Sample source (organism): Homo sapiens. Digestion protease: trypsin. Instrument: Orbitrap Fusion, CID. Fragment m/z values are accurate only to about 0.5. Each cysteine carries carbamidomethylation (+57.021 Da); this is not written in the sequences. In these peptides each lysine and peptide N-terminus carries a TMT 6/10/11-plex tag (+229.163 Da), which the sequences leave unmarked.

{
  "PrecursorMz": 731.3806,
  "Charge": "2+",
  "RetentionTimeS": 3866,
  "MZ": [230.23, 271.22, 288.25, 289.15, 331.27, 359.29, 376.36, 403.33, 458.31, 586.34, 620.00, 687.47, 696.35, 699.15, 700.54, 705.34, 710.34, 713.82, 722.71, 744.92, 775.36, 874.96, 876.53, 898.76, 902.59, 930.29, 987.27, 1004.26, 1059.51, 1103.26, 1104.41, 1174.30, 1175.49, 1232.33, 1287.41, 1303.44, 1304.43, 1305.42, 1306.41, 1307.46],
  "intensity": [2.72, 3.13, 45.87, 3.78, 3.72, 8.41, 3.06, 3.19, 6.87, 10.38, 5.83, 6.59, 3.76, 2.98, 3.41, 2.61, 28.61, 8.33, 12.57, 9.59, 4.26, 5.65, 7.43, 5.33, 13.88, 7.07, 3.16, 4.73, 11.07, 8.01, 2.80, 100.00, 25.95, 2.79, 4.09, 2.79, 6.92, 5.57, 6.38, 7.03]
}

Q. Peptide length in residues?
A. Length: 10 residues.

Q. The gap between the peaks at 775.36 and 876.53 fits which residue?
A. Taking the difference yields 101.17, in agreement with threonine (T), residue mass 101.05.

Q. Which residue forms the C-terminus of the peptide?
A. R, that is, arginine.

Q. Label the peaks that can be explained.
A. 1174.30 (b8+) | 288.25 (y2+) | 1175.49 (b8+ M+1) | 902.59 (a6+) | 722.71 (precursor-H2O++) | 1059.51 (b7+) | 586.34 (b3+) | 359.29 (b1+) | 1103.26 (y9+) | 876.53 (y7+) | 930.29 (b6+) | 458.31 (b2+) | 687.47 (b4+) | 775.36 (y6+) | 331.27 (a1+) | 403.33 (y3+) | 271.22 (y2-NH3+) | 1104.41 (y9+ M+1)

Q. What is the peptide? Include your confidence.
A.
1. EVQTGWEDLR - 99%

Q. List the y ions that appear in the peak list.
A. y2, y3, y6, y7 and y9.